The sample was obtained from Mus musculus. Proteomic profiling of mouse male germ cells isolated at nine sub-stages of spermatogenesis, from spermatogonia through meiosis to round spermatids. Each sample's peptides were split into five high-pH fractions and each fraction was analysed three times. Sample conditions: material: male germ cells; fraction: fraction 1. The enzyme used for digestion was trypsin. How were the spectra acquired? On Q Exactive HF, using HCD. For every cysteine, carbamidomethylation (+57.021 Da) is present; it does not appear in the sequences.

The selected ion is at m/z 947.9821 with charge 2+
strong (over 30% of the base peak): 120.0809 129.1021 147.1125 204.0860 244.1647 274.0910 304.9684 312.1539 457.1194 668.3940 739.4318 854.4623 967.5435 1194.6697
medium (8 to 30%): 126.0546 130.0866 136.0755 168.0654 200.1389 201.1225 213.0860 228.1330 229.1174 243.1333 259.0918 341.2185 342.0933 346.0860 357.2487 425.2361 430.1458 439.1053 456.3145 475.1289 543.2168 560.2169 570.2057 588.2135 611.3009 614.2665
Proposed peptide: EDDDLLNLIDAPDVLPK, probability 0.99
PTMs: none
Elemental formula: C83H135N19O31
Monoisotopic mass: 1893.9571 Da
Precursor mass error: -4.0 ppm
Backbone bonds with an ion: 11 of 16
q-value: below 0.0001
Residues whose order the peaks leave open: E1-D4, N7-L8, P12-D13
Ions assigned: y1-18 129.1021; y1-17 130.0866; y1 147.1125; int(LN-28) 200.1389; int(DL-28) 201.1225; int(PD) 213.0860; int(LN) 228.1330; int(DL) 229.1174; y2 244.1647; int(PDV) 312.1539; int(LLN) 341.2185; b3-18 342.0933; int(DDD) 346.0860; y3 357.2487; int(PDVL) 425.2361; y4 456.3145; b4-18 457.1194; b4 475.1289; a5 560.2169; b5-18 570.2057; b5 588.2135; y6 668.3940; y7 739.4318; y8 854.4623; y9 967.5435; y11 1194.6697